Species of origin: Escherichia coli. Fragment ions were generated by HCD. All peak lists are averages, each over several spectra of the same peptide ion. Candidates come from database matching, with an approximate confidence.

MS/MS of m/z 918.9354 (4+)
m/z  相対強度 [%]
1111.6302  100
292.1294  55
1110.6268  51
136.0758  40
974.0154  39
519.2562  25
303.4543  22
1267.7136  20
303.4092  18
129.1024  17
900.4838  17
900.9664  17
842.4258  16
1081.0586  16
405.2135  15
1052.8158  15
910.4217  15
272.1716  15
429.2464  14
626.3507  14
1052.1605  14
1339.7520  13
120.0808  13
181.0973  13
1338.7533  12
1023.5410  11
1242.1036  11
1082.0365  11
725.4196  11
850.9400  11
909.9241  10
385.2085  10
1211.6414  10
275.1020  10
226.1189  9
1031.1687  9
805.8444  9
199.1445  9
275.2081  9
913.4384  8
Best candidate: YQLNPQGM(+15.99)DTSNM(+15.99)DVFVQQYADTVKYLSEKK
Match confidence: 0.90
Other possibilities: none found
PTMs: oxidation on M8 and oxidation on M13; Formula: C160H246N40O55S2; Monoisotopic mass: 3671.7124 Da; Intensity explained: 41%
Fragment assignments: y2 (275.21), y14(2+) (850.94), y15(2+) (900.48), y16(2+) (974.02), y17(2+) (1023.54), y18(2+) (1081.06), y27(3+) (1052.16), b2 (292.13), b3 (405.21), b4 (519.26), y1-18 (129.10), y14-17(2+) (842.43), b2-17 (275.10), imm. F (120.08), imm. Y (136.08)